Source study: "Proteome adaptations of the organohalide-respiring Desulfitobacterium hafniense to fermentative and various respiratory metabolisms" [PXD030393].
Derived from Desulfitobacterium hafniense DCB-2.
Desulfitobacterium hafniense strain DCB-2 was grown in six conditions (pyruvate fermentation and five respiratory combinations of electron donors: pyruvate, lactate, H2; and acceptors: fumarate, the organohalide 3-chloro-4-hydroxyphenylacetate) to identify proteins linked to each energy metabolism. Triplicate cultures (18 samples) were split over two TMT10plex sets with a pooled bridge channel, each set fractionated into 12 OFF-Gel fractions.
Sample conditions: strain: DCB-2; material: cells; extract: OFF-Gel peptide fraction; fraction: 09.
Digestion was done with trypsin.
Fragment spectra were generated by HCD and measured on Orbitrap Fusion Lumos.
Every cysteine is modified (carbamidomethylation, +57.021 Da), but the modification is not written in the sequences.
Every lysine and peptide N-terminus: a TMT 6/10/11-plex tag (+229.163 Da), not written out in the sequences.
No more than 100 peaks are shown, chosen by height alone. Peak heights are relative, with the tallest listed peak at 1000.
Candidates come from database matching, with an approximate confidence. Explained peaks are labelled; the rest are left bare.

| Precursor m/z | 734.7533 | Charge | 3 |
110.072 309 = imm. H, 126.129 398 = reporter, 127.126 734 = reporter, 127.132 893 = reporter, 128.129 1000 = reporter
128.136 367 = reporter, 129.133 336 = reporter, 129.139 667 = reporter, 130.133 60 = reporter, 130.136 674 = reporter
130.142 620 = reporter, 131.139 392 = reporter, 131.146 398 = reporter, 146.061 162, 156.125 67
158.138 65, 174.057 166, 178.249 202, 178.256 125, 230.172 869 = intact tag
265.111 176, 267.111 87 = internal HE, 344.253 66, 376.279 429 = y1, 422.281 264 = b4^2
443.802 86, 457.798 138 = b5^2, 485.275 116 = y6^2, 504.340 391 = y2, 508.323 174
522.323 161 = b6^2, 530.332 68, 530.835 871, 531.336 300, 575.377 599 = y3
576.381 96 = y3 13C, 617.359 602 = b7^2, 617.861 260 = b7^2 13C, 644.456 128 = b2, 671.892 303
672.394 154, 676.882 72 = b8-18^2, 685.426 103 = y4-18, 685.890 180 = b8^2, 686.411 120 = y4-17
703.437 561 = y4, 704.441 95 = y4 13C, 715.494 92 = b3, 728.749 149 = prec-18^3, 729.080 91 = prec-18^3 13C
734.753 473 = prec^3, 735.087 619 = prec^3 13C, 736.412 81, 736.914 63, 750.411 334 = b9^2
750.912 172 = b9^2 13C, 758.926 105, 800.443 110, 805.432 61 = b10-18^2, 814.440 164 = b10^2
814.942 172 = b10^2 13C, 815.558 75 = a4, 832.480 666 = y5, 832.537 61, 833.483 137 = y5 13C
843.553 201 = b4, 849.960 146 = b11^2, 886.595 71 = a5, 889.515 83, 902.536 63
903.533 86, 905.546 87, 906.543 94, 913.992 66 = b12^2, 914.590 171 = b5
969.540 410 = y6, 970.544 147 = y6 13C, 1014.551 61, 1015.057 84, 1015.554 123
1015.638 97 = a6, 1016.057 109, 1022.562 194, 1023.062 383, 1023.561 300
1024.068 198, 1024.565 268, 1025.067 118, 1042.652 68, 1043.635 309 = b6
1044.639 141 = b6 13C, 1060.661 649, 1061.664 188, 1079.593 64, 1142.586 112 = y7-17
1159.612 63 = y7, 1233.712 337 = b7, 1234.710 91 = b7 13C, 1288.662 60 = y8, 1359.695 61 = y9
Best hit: GKAQAEW(+3.99)HEQAQK (0.90)
Elemental formula: C88[13C]12H159N24[15N]3O28
Theoretical neutral mass: 2201.2162 Da
Explained intensity: 73%
From protein: Major membrane immunogen, membrane-anchored lipoprotein (Dhaf_1503, B8FP30)
Taxon: Desulfitobacterium hafniense
Precursor neutral mass: 2201.238 Da